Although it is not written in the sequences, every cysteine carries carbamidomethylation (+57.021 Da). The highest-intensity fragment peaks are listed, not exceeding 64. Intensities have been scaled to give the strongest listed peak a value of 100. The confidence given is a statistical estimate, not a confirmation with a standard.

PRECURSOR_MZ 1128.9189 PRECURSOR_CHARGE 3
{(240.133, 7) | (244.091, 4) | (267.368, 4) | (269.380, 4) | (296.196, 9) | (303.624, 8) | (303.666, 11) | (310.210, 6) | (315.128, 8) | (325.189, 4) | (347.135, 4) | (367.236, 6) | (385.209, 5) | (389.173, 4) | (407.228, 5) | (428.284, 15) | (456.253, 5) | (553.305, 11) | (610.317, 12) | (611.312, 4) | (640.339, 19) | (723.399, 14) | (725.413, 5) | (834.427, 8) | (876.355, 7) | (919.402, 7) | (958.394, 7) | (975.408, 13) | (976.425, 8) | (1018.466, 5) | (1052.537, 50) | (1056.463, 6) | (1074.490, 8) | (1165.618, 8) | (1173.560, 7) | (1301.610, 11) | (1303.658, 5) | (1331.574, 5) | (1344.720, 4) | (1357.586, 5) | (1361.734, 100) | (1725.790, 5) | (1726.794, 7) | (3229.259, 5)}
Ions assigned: 456.253 y4, 553.305 y5 +P, 640.339 y6 +S, 1052.537 y10, 1165.618 y11 +I, 1361.734 y13 +PV, 876.355 b8, 975.408 b9 +V, 1074.490 b10 +V, 1173.560 b11 +V, 1301.610 b12 +Q, 1344.720 y13-NH3, 958.394 b9-NH3, 1056.463 b10-H2O, 244.091 internal NE, 296.196 internal PVV, 310.210 internal IPV, 315.128 internal AEN, 347.135 internal M[+15.9949]AQ, 367.236 internal PVVA, 610.317 internal PVVAEN
Suggested sequence: ATM[+15.9949]AQNENVVVQPVVAENIPVIPLSDSPPPSR (highly likely)
Modified residues: oxidation on M3
Molecular formula: C147H242N40O49S
Precursor mass error: -1.4 ppm
Explained intensity: 67%
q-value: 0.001
Source protein: NK-tumor recognition protein (NKTR, P30414)
Precursor neutral mass: 3383.735 Da

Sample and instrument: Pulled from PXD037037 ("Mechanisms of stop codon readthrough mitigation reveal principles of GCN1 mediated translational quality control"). Species listed for the study: Caenorhabditis elegans and Homo sapiens. Protease: trypsin. These are HCD spectra acquired on Q Exactive HF.